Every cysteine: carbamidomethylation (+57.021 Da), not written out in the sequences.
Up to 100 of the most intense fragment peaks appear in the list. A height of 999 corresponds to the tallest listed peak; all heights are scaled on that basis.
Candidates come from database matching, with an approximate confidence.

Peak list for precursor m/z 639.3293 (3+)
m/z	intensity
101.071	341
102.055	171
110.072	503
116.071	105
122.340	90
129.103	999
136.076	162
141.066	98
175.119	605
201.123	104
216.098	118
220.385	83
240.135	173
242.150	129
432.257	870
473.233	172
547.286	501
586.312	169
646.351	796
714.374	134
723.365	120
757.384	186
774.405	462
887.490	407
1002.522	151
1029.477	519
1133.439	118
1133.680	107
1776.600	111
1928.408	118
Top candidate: KESQLQEADLQVDKER, probability 0.99
Chemical formula: C79H134N24O31
Calculated monoisotopic mass: 1914.9647 Da
Mass error: +0.7 ppm
Intensity explained: 68%
Species: Homo sapiens
Peak identities: y3 at 432.257, y5 at 646.351, y1 at 175.119, b9 at 1029.477, y4 at 547.286, y6 at 774.405, y7 at 887.490, Q immonium at 101.071, y6-NH3 at 757.384, b2-H2O at 240.135, b4 at 473.233, E immonium at 102.055, b5 at 586.312, y8 at 1002.522, b6 at 714.374, internal QL at 242.150, internal SQ at 216.098

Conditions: Sampled organism(s): Homo sapiens. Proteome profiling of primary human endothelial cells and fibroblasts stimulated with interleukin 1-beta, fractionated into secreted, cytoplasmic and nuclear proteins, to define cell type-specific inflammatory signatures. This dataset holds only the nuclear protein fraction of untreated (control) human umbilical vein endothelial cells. Digested with trypsin. Dissociation method: HCD.